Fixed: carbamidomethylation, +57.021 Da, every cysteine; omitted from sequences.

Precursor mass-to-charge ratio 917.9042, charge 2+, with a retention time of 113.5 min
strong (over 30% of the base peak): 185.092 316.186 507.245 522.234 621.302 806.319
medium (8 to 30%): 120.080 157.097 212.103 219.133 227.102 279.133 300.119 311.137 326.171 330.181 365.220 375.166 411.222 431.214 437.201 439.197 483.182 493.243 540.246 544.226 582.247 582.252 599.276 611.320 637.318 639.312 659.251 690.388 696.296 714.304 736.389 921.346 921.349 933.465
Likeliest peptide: QANEGVDPTSEEFDPSL
Probability: 90%
Not ruled out: none found
Chemical formula: C77H115N19O33; Theoretical neutral mass: 1833.7905 Da; Precursor mass error: +1.8 ppm; Share of listed intensity explained: 29%; Bond coverage: 5 of 16; Neutral mass: 1833.794 Da; Cleavage: one end was not made by the enzyme; Order not fixed by the main ion series: Q1-V6, P8-F13, S16-L17
Assignments: 219.133 -> y2, 316.186 -> y3, 431.214 -> y4, 599.276 -> b6, 714.304 -> b7, 483.182 -> b5-NH3, 582.252 -> b6-NH3, 696.296 -> b7-H2O, 300.119 -> int DPS, 544.226 -> int PTSEE, 120.080 -> immonium F

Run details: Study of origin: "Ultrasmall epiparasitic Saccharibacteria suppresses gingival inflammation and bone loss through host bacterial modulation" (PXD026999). Organism(s): Schaalia odontolytica. The sample: material: cell wall; medium: brain heart infusion (BHI) broth; time: 24 h growth; extract: mutanolysin-released cell wall proteins. Protein cleavage by trypsin. Spectra from Orbitrap Fusion.